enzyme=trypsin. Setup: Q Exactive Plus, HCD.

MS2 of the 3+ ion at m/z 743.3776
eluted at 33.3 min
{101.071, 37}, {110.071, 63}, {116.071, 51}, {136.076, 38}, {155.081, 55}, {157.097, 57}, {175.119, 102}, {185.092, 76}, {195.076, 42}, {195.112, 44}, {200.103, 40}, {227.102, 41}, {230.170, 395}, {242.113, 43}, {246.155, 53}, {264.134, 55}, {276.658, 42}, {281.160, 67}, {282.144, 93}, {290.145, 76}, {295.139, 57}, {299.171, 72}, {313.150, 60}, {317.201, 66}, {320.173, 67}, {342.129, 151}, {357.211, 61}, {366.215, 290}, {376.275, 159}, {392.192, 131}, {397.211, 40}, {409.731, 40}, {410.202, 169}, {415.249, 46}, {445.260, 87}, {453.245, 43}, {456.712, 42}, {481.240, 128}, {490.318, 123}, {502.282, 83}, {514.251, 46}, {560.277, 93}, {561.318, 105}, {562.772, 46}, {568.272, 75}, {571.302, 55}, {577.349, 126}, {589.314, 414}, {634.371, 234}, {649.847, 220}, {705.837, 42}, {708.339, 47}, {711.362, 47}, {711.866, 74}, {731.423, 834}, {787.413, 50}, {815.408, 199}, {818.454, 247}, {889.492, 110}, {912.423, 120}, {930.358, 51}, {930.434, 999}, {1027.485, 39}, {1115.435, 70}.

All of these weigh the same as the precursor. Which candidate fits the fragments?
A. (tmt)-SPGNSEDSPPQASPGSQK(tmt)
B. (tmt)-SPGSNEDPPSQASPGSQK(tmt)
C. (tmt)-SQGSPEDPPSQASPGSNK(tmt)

Answer C: (tmt)-SQGSPEDPPSQASPGSNK(tmt). Tally of matched b and y ions: 2 for A, 2 for B and 17 for C.

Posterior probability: 99%
Ion assignments: 101.07 immonium Q; 155.08 int PG; 157.10 int SP-CO; 185.09 int SP; 195.11 int PP; 200.10 int QA; 227.10 int PE; 230.17 intact tag; 242.11 int GSP; 264.13 int PPS-H2O; 282.14 int PPS; 295.14 int PSQ-H2O; 313.15 int PSQ; 317.20 b1; 342.13 int PED; 357.21 y5-H2O^2; 366.22 y5^2; 376.28 y1; 409.73 y6^2; 410.20 int PPSQ; 445.26 b2; 481.24 int PPSQA; 490.32 y2; 502.28 b3; 561.32 a4; 568.27 int PPSQAS; 571.30 b4-H2O; 577.35 y3; 589.31 b4; 634.37 y4; 649.85 y11^2; 731.42 y5; 787.41 a6; 815.41 b6; 818.45 y6; 889.49 y7; 912.42 b7-H2O; 930.43 b7; 1027.49 b8